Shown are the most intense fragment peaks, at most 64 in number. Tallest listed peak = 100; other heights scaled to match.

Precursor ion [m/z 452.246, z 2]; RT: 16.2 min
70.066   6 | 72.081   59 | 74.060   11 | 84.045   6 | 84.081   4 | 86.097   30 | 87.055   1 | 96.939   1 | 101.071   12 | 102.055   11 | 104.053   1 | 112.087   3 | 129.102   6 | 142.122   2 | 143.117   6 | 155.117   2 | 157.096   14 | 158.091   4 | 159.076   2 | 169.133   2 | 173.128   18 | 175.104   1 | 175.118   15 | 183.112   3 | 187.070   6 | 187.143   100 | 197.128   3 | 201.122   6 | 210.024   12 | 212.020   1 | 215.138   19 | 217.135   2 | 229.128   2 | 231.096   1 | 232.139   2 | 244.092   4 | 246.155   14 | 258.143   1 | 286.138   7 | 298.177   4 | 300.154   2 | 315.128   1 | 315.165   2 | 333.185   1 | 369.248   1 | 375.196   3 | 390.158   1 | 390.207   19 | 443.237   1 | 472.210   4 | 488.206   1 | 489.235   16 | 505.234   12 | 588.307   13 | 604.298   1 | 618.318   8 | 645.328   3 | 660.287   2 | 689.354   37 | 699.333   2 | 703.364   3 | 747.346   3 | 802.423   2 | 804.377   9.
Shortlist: {"TLTVNEAR": "near certain, 99%"}
PTMs: none
Explained intensity: 70%
Bonds covered: 6 of 7
Observed mass: 902.477 Da
Order not fixed by the main ion series: T1-L2
Ions assigned: y1+ (175.12), y2+ (246.16), y3+ (375.20), y4+ (489.24), y5+ (588.31), y6+ (689.35), b2+ (215.14), y1-NH3+ (158.09), y2-NH3+ (229.13), y4-NH3+ (472.21), b2-H2O+ (197.13), b3-H2O+ (298.18), a1+ (74.06), a2+ (187.14), prec-H2O++ (443.24), internal TV-CO (173.13), internal TV-H2O (183.11), internal TV (201.12), internal NE (244.09), internal NEA (315.13), internal TVN (315.17), immonium V (72.08), immonium E-H2O (84.05), immonium L/I (86.10), immonium N (87.06), immonium E (102.06), immonium R-NH3 (112.09)

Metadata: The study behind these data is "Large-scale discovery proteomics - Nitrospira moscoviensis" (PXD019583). The sample was prepared from Nitrospira moscoviensis. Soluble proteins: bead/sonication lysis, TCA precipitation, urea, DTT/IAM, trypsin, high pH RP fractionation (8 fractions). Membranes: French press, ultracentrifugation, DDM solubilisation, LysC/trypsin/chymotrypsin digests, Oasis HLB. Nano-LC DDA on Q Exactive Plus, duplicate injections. Recorded for this sample: run type: fraction series; strain: M-1; genome: NZ_CP011801.1; material: cells; medium: NOB mineral salts medium with nitrite; setting: membrane bioreactor, steady state; extract: soluble protein fraction, high pH reversed-phase fractionated; fraction: high pH fraction 1. Proteins were subjected to digestion with trypsin.